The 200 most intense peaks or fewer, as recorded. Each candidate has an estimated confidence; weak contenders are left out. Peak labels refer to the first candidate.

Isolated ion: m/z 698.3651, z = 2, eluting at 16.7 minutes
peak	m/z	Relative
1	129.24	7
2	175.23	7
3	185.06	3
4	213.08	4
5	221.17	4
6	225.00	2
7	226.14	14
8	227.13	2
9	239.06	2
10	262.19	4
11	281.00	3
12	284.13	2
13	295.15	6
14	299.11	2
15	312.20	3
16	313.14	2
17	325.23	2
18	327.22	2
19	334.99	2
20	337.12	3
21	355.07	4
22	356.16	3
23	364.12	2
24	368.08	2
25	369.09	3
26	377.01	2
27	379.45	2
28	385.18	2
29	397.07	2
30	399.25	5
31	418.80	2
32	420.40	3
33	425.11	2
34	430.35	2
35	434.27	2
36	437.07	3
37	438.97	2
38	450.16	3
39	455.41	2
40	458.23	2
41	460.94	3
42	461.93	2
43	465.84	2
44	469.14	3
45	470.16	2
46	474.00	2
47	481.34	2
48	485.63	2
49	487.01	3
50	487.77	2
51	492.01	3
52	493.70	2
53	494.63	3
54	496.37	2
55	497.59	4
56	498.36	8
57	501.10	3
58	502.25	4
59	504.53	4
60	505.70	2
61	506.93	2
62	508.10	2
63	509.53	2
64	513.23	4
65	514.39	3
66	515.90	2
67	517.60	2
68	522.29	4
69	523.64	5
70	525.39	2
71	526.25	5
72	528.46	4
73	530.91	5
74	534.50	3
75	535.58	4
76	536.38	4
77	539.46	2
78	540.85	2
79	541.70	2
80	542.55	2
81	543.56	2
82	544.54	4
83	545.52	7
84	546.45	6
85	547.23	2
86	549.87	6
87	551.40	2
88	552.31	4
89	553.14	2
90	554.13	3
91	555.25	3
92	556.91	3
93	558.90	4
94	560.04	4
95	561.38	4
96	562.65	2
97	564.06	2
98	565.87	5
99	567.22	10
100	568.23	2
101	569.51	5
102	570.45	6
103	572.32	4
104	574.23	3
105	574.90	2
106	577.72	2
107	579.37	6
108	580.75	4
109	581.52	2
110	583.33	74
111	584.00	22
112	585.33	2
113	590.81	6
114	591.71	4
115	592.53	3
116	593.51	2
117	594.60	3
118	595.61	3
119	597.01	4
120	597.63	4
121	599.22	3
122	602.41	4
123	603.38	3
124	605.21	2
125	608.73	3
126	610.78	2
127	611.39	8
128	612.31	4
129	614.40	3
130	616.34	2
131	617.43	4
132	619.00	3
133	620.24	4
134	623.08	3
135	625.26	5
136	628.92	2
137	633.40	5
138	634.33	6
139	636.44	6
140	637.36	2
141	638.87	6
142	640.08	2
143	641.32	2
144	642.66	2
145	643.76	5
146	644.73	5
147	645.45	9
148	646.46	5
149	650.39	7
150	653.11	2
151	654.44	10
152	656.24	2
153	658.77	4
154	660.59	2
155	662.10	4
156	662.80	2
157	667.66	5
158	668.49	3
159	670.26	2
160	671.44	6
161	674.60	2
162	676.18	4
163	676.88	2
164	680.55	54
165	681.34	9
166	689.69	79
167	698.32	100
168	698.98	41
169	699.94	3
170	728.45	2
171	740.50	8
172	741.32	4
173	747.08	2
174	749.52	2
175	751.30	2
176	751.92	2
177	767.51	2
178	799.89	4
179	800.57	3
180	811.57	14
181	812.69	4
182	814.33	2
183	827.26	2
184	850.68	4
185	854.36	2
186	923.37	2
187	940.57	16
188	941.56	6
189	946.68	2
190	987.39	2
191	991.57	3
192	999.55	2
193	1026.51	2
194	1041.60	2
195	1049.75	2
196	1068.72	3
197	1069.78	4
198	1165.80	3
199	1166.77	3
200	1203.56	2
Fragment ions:
175.23  y1
312.20  y2
399.25  y3
498.36  y4
611.39  y5
740.50  y6
811.57  y7
940.57  y8
583.33  y10^2+
585.33  b5
567.22  b5-18
689.69  precursor-18^2+
568.23  b5-18 isotope
612.31  y5 isotope
741.32  y6 isotope
812.69  y7 isotope
941.56  y8 isotope
Candidate: ETPKEAEIVSHR
Certainty: 99%
Lower-ranked matches: none in contention
Modified residues: none; Error: +0.2 ppm; Cleavages seen: 9 of 11; From protein: Proline--tRNA ligase (proS, A9W1L5); Residues: 13-24; Measured neutral mass: 1394.716 Da; Order not shown by the fragments: E1-T2, P3-K4

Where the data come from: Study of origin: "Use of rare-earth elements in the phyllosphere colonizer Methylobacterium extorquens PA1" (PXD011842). Species sampled: Methylorubrum extorquens PA1. Sample conditions: strain: PA1; material: bacterial cells. Protein digestion was performed with trypsin. Mass spectrometer Orbitrap Fusion, fragmentation HCD. MS2 resolution: low (0.5 m/z tolerance).